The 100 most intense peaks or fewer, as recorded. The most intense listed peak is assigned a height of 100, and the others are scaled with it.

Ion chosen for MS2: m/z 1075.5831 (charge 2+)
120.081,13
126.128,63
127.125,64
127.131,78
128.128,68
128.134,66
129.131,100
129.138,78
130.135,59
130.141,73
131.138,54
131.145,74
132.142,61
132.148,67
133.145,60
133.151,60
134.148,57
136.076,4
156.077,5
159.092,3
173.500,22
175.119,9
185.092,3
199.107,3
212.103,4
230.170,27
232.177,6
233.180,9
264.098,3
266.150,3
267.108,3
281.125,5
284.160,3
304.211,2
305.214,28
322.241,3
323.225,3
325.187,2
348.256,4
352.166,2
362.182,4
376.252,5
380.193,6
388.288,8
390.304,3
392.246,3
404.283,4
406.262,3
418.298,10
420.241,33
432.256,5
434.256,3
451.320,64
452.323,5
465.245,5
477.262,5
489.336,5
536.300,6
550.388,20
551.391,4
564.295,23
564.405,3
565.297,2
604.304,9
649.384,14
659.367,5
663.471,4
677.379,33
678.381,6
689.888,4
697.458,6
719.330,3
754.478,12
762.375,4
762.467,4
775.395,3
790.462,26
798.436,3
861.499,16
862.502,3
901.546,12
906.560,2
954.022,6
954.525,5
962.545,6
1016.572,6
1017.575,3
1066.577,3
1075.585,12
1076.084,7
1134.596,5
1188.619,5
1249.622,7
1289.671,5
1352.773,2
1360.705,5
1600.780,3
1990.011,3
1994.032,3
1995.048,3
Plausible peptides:
1. (tmtpro)-DGSLLATGDDFGFVK(tmtpro): 99%
Formula: C85[13C]14H154N18[15N]4O30 | Calculated monoisotopic mass: 2149.1552 Da | Matched intensity: 86% | Bonds covered: 13 of 14 | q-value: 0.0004 | Order not fixed by the main ion series: G8-D9
Ion assignments: 129.131: reporter; 129.138: reporter; 127.131: reporter; 131.145: reporter; 130.141: reporter; 128.128: reporter; 132.148: reporter; 128.134: reporter; 127.125: reporter; 451.320: y(1); 126.128: reporter; 132.142: reporter; 133.151: reporter; 133.145: reporter; 130.135: reporter; 134.148: reporter; 131.138: reporter; 677.379: b(4); 420.241: b(1); 305.214: intact tag; 790.462: b(5); 564.295: b(3); 550.388: y(2); 861.499: b(6); 649.384: a(4); 120.081: immonium F; 754.478: y(4); 901.546: y(5); 1075.585: p(2+); 1249.622: b(10); 1076.084: p(2+) M+1; 1016.572: y(6); 678.381: b(4) M+1; 962.545: b(7); 697.458: y(3); 536.300: a(3); 1289.671: y(9); 1134.596: b(9); 659.367: b(4)-H2O; 477.262: b(2); 1360.705: y(10); 452.323: y(1) M+1; 1188.619: y(8); 551.391: y(2) M+1; 762.467: a(5); 1066.577: p-H2O(2+); 1600.780: b(13); 862.502: b(6) M+1; 1017.575: y(6) M+1; 392.246: a(1); 565.297: b(3) M+1; 352.166: internal-FGF

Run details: Sample from Rattus norvegicus. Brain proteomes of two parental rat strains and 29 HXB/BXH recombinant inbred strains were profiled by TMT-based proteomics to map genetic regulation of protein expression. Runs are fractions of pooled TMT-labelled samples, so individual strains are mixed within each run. Experimental condition: material: whole brain. Peptides were produced with trypsin as the protease. MS2 spectra: HCD, acquired on Orbitrap Fusion.